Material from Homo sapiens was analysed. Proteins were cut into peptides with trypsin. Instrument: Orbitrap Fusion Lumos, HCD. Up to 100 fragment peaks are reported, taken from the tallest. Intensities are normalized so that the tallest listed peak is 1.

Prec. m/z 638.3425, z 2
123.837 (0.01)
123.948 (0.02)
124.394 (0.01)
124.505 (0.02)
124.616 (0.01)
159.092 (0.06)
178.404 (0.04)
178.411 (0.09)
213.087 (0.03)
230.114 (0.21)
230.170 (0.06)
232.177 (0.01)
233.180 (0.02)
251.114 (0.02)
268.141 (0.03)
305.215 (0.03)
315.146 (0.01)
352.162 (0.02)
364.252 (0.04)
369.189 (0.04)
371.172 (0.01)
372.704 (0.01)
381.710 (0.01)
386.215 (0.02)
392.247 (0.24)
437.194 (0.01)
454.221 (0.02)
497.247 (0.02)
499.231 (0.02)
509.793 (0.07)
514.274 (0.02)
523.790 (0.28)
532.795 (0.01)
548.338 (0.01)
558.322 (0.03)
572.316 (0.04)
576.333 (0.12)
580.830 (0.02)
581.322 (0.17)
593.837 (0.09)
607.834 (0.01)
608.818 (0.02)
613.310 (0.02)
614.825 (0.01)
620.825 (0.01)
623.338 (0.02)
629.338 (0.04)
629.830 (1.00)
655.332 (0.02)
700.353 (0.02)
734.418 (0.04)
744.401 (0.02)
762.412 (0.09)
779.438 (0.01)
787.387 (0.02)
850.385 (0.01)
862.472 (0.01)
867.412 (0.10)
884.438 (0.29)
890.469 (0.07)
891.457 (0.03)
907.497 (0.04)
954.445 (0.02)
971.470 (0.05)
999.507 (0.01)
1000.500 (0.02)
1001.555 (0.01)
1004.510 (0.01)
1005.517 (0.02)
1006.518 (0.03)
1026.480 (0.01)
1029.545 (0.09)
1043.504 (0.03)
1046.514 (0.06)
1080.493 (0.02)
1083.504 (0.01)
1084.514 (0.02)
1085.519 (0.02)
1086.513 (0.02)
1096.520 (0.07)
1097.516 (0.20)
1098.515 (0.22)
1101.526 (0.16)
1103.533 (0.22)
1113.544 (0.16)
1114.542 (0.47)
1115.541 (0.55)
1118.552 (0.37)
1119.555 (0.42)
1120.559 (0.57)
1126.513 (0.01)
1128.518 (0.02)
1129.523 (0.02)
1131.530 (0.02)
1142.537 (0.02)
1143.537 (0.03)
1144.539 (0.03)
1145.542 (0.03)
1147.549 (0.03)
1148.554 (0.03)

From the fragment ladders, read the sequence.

Neutral precursor mass: 1274.670 Da, from m/z 638.3425 at charge 2+.

We read the y series from the C-terminus, starting from water plus a proton (19.018):
y2 230.114: +211.096 = perhaps N + P (order unknown)
y3 386.215: +156.101 = R
y4 514.274: +128.059 = Q
y5 700.353: +186.079 = W
y6 787.387: +87.034 = S
y7 884.438: +97.051 = P
Final y -> MH+: 391.24 = S with the terminal +304.21

b ladder as read from the N-terminus, with a proton (1.007) as the base:
b1 392.247: +391.240 = S with the terminal +304.21
b3 576.333: +184.086 = perhaps P + S (order unknown)
b4 762.412: +186.079 = W
b5 890.469: +128.057 = Q
What is left from the last b ion to MH+ less water: 367.20 = a gap that this step does not resolve

Combined: [TMTpro]-SPSWQR<211.096>. These steps give only the mass of each gap.

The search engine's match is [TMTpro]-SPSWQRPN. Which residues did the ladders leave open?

Gap 211.096 -> PN (211.096)
Calculated mass 1274.669 Da; observed 1274.670 Da.

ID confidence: 99%
Peak annotations: y2 (230.114), y3 (386.215), y4 (514.274), y5 (700.353), y6 (787.387), y7 (884.438), b1 (392.247), b3 (576.333), b4 (762.412), b5 (890.469), b6^2 (523.790), b7^2 (572.316), y2-NH3 (213.087), y3-NH3 (369.189), y4-NH3 (497.247), y7-NH3 (867.412), b3-H2O (558.322), b4-H2O (744.401), b6-NH3 (1029.545), a1 (364.252), a3 (548.338), a4 (734.418), a5 (862.472), precursor-H2O^2 (629.338), precursor-NH3^2 (629.830), internal PSW (371.172), internal PSWQ (499.231), internal PSWQR (655.332), Imm-W (159.092), cleaved tag (305.215)